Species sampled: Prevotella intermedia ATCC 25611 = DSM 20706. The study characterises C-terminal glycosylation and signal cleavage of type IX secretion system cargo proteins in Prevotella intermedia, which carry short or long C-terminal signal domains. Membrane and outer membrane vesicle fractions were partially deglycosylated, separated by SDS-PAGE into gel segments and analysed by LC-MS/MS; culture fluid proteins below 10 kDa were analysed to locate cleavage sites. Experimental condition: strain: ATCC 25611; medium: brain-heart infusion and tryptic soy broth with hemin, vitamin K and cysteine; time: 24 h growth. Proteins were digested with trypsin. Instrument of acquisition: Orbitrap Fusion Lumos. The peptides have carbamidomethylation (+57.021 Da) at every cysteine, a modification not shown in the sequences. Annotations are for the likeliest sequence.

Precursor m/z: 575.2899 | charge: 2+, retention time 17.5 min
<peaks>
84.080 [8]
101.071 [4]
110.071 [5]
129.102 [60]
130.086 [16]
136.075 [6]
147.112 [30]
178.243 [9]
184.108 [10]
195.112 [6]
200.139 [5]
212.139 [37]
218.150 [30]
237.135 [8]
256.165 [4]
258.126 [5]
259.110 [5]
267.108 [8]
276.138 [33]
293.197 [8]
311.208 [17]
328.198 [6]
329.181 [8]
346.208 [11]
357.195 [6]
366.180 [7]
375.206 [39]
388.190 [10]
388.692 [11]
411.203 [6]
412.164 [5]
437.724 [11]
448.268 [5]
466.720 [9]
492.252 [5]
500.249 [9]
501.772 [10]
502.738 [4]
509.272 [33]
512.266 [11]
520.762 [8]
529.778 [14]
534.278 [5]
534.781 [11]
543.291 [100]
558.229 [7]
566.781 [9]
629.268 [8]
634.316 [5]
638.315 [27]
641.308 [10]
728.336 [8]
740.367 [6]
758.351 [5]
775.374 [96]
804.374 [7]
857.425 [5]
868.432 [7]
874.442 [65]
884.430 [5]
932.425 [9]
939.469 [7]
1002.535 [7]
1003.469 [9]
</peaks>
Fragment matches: prec-CH4SO^2+ = 543.291; y6 = 775.374; y7 = 874.442; y1-H2O = 129.102; b3 = 375.206; b2-CH4SO = 212.139; b2 = 276.138; y4 = 509.272; y1 = 147.112; y2 = 218.150; y5 = 638.315; b3-CH4SO = 311.208; y1-NH3 = 130.086; b4 = 512.266; y7^2+ = 437.724; y3 = 346.208; y6^2+ = 388.190; y8^2+ = 501.772; b5 = 641.308; b7 = 932.425; prec-NH3^2+ = 566.781; b7^2+ = 466.720; b8 = 1003.469; HE internal = 267.108; y3-NH3 = 329.181; imm. K-NH3 = 84.080; VH internal = 237.135; VHE internal = 366.180; HEYQ internal = 558.229; y8 = 1002.535; b6 = 804.374; b8-CH4SO = 939.469; b7-CH4SO = 868.432; y3-H2O = 328.198; b3-H2O = 357.195; imm. Y = 136.075; y6-NH3 = 758.351; y2-H2O = 200.139; b4-CH4SO = 448.268; imm. H = 110.071; b2-NH3 = 259.110; b2-H2O = 258.126; imm. Q = 101.071
Proposed sequence: M(ox)KVHEYQAK
Estimated confidence: 0.99
Molecular formula: C50H80N14O15S | Mass error: +0.4 ppm | Cleavages seen: 8 of 8 | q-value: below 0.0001 | Organism: Prevotella intermedia